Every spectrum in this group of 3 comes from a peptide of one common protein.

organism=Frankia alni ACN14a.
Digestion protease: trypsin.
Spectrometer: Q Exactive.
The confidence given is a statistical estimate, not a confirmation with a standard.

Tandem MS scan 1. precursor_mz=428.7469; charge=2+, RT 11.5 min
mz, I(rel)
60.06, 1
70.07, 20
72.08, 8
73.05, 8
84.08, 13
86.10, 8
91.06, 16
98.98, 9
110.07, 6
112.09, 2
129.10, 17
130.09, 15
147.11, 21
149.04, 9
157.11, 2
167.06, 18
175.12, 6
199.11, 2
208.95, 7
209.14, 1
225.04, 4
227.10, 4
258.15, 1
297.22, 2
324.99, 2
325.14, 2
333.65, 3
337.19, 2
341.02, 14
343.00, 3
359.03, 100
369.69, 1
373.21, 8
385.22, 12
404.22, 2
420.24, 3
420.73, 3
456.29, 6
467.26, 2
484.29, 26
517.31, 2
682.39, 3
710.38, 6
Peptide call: RVEVPEK
ID confidence: 95%
Annotation:
mz,ion
484.29,b4
147.11,y1
70.07,immonium P
129.10,y1-18
130.09,y1-17
84.08,immonium K-17
385.22,b3
373.21,y3
72.08,immonium V
456.29,a4
710.38,b6
682.39,a6
420.73,parent-17^2 M+1
420.24,parent-17^2
112.09,immonium R-17
467.26,b4-17
258.15,y2-18

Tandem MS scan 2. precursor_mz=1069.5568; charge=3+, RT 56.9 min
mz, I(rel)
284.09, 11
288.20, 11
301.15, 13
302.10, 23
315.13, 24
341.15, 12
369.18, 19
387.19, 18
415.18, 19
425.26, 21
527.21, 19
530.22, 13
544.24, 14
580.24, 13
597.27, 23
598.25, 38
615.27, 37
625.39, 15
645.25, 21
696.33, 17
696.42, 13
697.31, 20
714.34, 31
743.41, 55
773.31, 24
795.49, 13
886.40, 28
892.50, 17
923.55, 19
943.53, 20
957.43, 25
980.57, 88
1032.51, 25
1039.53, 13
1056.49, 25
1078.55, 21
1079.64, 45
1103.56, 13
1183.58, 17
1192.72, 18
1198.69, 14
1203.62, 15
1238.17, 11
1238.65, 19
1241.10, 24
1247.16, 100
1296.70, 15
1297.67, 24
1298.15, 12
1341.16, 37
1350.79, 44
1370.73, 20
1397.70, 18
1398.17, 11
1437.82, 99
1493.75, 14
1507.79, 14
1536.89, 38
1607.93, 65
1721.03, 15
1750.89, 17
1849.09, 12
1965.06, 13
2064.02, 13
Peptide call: NAETGAAVPMTAEDQIAVSGTLVGGAVASIHLR
ID confidence: 99%
Annotation:
mz,ion
1247.16,y25^2
1437.82,y15
980.57,y10
1607.93,y17
1079.64,y11
1350.79,y14
598.25,b7-17
1536.89,y16
615.27,b7
714.34,b8
315.13,b3
597.27,b7-18
425.26,y3
697.31,b8-17
527.21,b6-17
1238.65,y25-17^2
923.55,y9
1192.72,y12
696.33,b8-18
1721.03,y18
1296.70,y26^2
625.39,y5
544.24,b6
795.49,y7
696.42,y6
301.15,int(TGAA)
1238.17,y25-18^2
288.20,y2
Further peaks fit a co-eluting peptide: EGDIISIDC[Carbamidomethyl]GAIVDGWHGDAAITVPVGEVSR (3+, m/z 1070.19): b3 302.10, b4 415.18, y7 743.41, y12 1198.69, y14 1370.73, y15 1507.79, y17 1750.89

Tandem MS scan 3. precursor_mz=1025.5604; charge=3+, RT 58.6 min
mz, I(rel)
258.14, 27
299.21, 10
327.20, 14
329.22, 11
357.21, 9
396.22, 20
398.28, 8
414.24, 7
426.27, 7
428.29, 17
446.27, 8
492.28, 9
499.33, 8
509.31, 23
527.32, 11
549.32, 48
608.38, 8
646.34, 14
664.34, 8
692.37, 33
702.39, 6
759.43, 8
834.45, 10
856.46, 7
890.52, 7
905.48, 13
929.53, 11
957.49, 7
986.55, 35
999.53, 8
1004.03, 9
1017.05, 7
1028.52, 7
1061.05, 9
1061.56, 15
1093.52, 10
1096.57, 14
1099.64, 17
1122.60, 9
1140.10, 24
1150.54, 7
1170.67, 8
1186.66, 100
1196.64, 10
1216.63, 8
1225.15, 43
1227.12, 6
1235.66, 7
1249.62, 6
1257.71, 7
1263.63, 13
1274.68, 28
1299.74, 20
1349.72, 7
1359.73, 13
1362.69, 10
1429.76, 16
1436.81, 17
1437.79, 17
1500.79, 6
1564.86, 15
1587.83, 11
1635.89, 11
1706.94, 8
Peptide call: TVGVGIVGLSANGGWAAGAHLPALAAVDGFAVR
ID confidence: 99%
Annotation:
mz,ion
1186.66,y12
549.32,y5
1225.15,y26^2
1274.68,y27^2
258.14,b3
1140.10,y24^2
509.31,b6-18
1299.74,y13
396.22,b5-18
1437.79,y31^2
1436.81,y14
1564.86,y16
1061.56,y22^2 M+1
1096.57,y23^2
646.34,y6-18
327.20,int(GVGI)
1359.73,y29^2
905.48,y9
329.22,a4
1635.89,y17
527.32,b6
1196.64,y25^2
834.45,y8
1061.05,y22^2
1004.03,y21^2
357.21,b4
1706.94,y18
499.33,a6
608.38,b7-18
664.34,y6
1216.63,y26-17^2
414.24,b5
Further peaks fit a co-eluting peptide: EVETKEQIASTASISAGDSAIGGLIAEALDK (3+, m/z 1025.53): y7 759.43, y9 929.53, b8 957.49, y10 986.55, b9 1028.52, y11 1099.64, y12 1170.67, y13 1257.71, y15 1429.76, y16 1500.79, y17 1587.83

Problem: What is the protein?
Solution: Oxidoreductase (FRAAL3015, Q0RLE5).

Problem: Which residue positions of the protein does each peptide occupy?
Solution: TVGVGIVGLSANGGWAAGAHLPALAAVDGFAVR (18-50), NAETGAAVPMTAEDQIAVSGTLVGGAVASIHLR (230-262), RVEVPEK (373-379).

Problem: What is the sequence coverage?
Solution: Sequence coverage: 73/379 residues, 19%.